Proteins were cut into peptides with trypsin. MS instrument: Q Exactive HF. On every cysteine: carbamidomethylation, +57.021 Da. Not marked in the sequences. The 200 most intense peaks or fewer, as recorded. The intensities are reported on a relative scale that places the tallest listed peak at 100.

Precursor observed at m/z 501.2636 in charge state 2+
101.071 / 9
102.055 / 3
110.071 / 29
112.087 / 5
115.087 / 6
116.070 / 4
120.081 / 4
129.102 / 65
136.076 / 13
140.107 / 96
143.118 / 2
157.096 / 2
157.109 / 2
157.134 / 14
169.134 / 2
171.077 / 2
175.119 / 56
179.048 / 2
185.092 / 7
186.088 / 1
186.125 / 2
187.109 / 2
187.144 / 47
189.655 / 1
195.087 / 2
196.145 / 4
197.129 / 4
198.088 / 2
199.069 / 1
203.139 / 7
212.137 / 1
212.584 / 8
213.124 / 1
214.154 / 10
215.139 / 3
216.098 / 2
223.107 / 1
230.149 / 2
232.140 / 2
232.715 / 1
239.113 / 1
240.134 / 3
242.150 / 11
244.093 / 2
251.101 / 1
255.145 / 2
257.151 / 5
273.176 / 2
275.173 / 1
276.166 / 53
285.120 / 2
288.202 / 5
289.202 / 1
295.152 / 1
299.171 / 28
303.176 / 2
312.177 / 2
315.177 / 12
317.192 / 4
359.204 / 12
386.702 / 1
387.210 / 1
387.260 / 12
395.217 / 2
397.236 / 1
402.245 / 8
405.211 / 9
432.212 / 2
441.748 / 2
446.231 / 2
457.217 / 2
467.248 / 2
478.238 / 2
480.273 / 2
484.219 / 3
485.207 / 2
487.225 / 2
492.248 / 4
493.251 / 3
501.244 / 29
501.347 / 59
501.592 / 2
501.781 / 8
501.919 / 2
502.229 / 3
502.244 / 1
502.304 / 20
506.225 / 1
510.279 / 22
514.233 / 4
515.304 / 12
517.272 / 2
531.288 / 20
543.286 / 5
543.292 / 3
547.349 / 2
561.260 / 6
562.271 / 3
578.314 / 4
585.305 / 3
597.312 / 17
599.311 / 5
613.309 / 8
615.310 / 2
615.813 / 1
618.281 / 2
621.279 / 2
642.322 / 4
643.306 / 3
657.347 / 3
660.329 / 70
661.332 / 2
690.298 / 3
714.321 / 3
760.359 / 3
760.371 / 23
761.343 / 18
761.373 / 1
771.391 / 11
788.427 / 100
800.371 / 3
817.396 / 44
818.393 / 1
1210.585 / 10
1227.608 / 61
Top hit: K[Propionyl]GYSPTHR
Match confidence: 0.90
Other possibilities: -
Calculated monoisotopic mass: 1000.5090 Da; Backbone bonds with an ion: 7 of 7; Precursor neutral mass: 1000.513 Da; Residues the ladder does not order: none
Ion assignments:
175.119 → y1
817.396 → y7
110.071 → immonium H
760.371 → y6
510.279 → y4
597.312 → y5
157.134 → a1
136.076 → immonium Y
242.150 → b2
214.154 → a2
405.211 → b3
112.087 → immonium R-NH3
492.248 → b4
493.251 → b4 13C
800.371 → y7-NH3
157.109 → y1-H2O
312.177 → y2
395.217 → y3-H2O
295.152 → b5++
818.393 → y7 13C
761.373 → y6 13C